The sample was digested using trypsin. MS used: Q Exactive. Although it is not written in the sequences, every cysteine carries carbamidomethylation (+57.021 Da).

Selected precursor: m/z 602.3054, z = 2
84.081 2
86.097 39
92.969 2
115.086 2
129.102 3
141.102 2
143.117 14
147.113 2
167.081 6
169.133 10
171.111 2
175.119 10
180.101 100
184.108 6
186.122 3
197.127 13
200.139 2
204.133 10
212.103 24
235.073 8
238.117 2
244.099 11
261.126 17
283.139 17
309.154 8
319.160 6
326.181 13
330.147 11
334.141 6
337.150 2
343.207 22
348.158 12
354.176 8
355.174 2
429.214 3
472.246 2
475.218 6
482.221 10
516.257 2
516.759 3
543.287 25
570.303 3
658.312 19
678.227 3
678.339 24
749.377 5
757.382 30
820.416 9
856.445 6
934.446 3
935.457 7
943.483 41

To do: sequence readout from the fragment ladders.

Converting the precursor at m/z 602.3054 (2+) to neutral mass gives 1202.596 Da.

From a start of water plus a proton (19.018), the y ions read from the C-terminal end:
y1 175.119: +156.101 = R
y3 343.207: +168.088 = a mass that would fit A + P
y4 472.246: +129.039 = E
y5 543.287: +71.041 = A
y6 658.312: +115.025 = D
y7 757.382: +99.070 = V
y8 856.445: +99.063 = V
y9 943.483: +87.038 = S
MH+ exceeds the last y ion by 260.12, corresponding to a mass that would fit L/I + M(+15.99), or P + Y

Take a proton (1.007) as the start and read the b series from the N-terminus:
b2 261.126: +260.119 = a mass that would fit L/I + M(+15.99), or P + Y
b3 348.158: +87.032 = S

What the steps support is (260.119 Da)SVVDAE(168.088 Da)R; they leave the rest open.

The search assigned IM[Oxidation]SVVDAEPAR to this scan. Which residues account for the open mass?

260.119 Da is IM[Oxidation], whose residues add up to 260.119.
168.088 Da is PA, whose residues add up to 168.090.
Peptide mass: 1202.597 Da (calculated).

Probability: 99%
Peak annotations: [(175.119, "y1"), (343.207, "y3"), (472.246, "y4"), (543.287, "y5"), (658.312, "y6"), (757.382, "y7"), (856.445, "y8"), (943.483, "y9"), (261.126, "b2"), (348.158, "b3"), (326.181, "y3-NH3"), (197.127, "b2-CH4SO"), (330.147, "b3-H2O"), (429.214, "b4-H2O"), (570.303, "precursor-CH4SO^2+"), (235.073, "internal M[Oxidation]S"), (334.141, "internal M[Oxidation]SV"), (86.097, "imm L/I")]